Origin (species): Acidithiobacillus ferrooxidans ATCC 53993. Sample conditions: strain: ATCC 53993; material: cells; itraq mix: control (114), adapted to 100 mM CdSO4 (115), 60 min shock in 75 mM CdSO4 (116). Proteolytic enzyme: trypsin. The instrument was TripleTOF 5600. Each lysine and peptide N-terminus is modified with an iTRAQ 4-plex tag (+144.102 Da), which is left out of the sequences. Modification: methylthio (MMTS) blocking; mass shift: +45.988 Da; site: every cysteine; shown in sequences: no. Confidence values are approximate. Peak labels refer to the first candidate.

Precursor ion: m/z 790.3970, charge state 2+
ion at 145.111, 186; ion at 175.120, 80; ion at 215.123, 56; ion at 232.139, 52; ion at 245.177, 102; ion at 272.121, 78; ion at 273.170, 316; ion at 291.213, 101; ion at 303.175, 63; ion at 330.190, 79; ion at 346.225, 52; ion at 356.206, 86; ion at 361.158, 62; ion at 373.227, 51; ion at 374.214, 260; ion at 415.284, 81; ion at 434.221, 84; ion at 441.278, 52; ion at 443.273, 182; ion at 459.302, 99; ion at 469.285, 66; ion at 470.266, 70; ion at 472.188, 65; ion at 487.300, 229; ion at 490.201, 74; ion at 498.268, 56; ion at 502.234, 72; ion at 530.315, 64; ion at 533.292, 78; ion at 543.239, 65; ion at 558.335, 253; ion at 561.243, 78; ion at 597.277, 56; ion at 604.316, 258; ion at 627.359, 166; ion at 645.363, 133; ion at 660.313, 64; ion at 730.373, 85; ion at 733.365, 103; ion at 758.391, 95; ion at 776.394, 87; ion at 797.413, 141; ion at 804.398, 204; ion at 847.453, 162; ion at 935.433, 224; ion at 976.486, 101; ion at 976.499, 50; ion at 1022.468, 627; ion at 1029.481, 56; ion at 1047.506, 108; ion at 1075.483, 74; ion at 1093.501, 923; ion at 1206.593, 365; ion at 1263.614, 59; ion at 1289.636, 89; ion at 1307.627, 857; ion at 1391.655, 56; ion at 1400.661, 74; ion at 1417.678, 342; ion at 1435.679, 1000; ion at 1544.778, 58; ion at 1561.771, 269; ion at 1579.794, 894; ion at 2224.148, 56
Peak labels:
y1 +R: 175.12
y2 +G: 232.14
y3 +A: 303.18
y4 +M: 434.22
y5 +V: 533.29
y6 +A: 604.32
y7 +E: 733.37
y8 +A: 804.40
y9 +M: 935.43
y10 +S: 1022.47
y11 +A: 1093.50
y12 +I: 1206.59
y13 +T: 1307.63
b1 +Q: 273.17
b2 +T: 374.21
b3 +I: 487.30
b4 +A: 558.34
b5 +S: 645.36
b6 +M: 776.39
b7 +A: 847.45
b8 +E: 976.49
b9 +A: 1047.51
y11-H2O: 1075.48
y13-H2O: 1289.64
b2-H2O: 356.21
b3-H2O: 469.29
b3-NH3: 470.27
b5-H2O: 627.36
b6-H2O: 758.39
a1: 245.18
a2: 346.23
a3: 459.30
p: 1579.79
internal-AEA: 272.12
Suggested sequence: QTIASMAEAVMAGR, very high
Elemental formula: C62[13C]3H114N19[15N]O21S2
Calculated monoisotopic mass: 1578.7980 Da
Mass error: -11.7 ppm
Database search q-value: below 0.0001